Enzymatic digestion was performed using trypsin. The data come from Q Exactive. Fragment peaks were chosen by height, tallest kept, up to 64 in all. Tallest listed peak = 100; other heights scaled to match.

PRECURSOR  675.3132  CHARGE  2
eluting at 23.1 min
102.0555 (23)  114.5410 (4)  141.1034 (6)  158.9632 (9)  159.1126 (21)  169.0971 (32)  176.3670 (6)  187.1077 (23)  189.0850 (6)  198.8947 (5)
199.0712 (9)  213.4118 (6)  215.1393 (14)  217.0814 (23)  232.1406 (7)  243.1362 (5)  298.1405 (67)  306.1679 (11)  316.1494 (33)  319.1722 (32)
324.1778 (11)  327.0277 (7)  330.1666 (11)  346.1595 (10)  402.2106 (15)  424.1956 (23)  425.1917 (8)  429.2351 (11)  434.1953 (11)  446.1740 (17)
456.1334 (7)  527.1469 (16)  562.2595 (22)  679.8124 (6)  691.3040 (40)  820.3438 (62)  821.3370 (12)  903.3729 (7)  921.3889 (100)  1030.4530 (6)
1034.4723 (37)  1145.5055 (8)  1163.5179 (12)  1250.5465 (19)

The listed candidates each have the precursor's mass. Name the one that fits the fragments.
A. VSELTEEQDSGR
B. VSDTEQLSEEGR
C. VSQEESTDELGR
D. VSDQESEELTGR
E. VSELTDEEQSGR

A - VSELTEEQDSGR. Matches (b and y ions) = 14 for A, 4 for B, 4 for C, 4 for D and 10 for E.

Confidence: very strong
Annotated peaks: E immonium (102.0555), a2 (159.1126), b2-H2O (169.0971), b2 (187.1077), int SE-CO (189.0850), int SE-H2O (199.0712), int LT (215.1393), int SE (217.0814), y2 (232.1406), int EL (243.1362), b3-H2O (298.1405), b3 (316.1494), y3 (319.1722), int SEL (330.1666), y6^2+ (346.1595), b4 (429.2351), y4 (434.1953), y5 (562.2595), y6 (691.3040), y7 (820.3438), y8-H2O (903.3729), y8 (921.3889), y9 (1034.4723), y10-H2O (1145.5055), y10 (1163.5179), y11 (1250.5465)